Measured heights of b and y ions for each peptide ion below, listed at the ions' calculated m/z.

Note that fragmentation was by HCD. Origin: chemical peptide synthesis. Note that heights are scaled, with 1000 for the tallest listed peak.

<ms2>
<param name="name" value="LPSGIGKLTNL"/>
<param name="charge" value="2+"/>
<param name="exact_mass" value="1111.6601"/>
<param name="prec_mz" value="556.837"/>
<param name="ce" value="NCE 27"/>
<peaks>
<Peak mz="132.10" height="100" ann="y1+"/>
<Peak mz="211.14" height="120" ann="b2+"/>
<Peak mz="246.14" height="50" ann="y2+"/>
<Peak mz="298.18" height="80" ann="b3+"/>
<Peak mz="327.20" height="30" ann="b7++"/>
<Peak mz="347.19" height="30" ann="y3+"/>
<Peak mz="355.20" height="60" ann="b4+"/>
<Peak mz="460.28" height="10" ann="y4+"/>
<Peak mz="468.28" height="60" ann="b5+"/>
<Peak mz="500.30" height="1000" ann="y10++"/>
<Peak mz="525.30" height="20" ann="b6+"/>
<Peak mz="588.37" height="20" ann="y5+"/>
<Peak mz="645.39" height="150" ann="y6+"/>
<Peak mz="653.40" height="30" ann="b7+"/>
<Peak mz="758.48" height="20" ann="y7+"/>
<Peak mz="766.48" height="20" ann="b8+"/>
<Peak mz="815.50" height="60" ann="y8+"/>
<Peak mz="902.53" height="260" ann="y9+"/>
<Peak mz="999.58" height="70" ann="y10+"/>
</peaks>
</ms2>

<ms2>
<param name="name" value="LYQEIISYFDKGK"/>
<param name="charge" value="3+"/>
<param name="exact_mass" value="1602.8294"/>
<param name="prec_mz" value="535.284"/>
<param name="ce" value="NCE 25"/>
<peaks>
<Peak mz="204.13" height="20" ann="y2+"/>
<Peak mz="277.15" height="220" ann="b2+"/>
<Peak mz="297.67" height="20" ann="y5++"/>
<Peak mz="332.23" height="50" ann="y3+"/>
<Peak mz="379.20" height="30" ann="y6++"/>
<Peak mz="405.21" height="40" ann="b3+"/>
<Peak mz="422.71" height="80" ann="y7++"/>
<Peak mz="447.26" height="40" ann="y4+"/>
<Peak mz="479.26" height="70" ann="y8++"/>
<Peak mz="534.26" height="100" ann="b4+"/>
<Peak mz="535.80" height="70" ann="y9++"/>
<Peak mz="594.32" height="120" ann="y5+"/>
<Peak mz="600.32" height="190" ann="y10++"/>
<Peak mz="647.34" height="130" ann="b5+"/>
<Peak mz="664.35" height="1000" ann="y11++"/>
<Peak mz="745.88" height="630" ann="y12++"/>
<Peak mz="757.39" height="80" ann="y6+"/>
<Peak mz="760.42" height="30" ann="b6+"/>
<Peak mz="844.42" height="250" ann="y7+"/>
<Peak mz="957.50" height="90" ann="y8+"/>
<Peak mz="1070.59" height="40" ann="y9+"/>
<Peak mz="1199.63" height="30" ann="y10+"/>
</peaks>
</ms2>

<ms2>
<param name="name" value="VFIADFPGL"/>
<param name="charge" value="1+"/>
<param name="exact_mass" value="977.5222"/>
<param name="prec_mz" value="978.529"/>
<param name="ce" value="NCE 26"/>
<peaks>
<Peak mz="247.14" height="270" ann="b2+"/>
<Peak mz="286.18" height="1000" ann="y3+"/>
<Peak mz="360.23" height="190" ann="b3+"/>
<Peak mz="431.27" height="80" ann="b4+"/>
<Peak mz="433.24" height="420" ann="y4+"/>
<Peak mz="546.29" height="620" ann="b5+"/>
<Peak mz="548.27" height="50" ann="y5+"/>
<Peak mz="619.31" height="70" ann="y6+"/>
<Peak mz="693.36" height="800" ann="b6+"/>
<Peak mz="732.39" height="80" ann="y7+"/>
<Peak mz="790.41" height="80" ann="b7+"/>
<Peak mz="847.43" height="40" ann="b8+"/>
</peaks>
</ms2>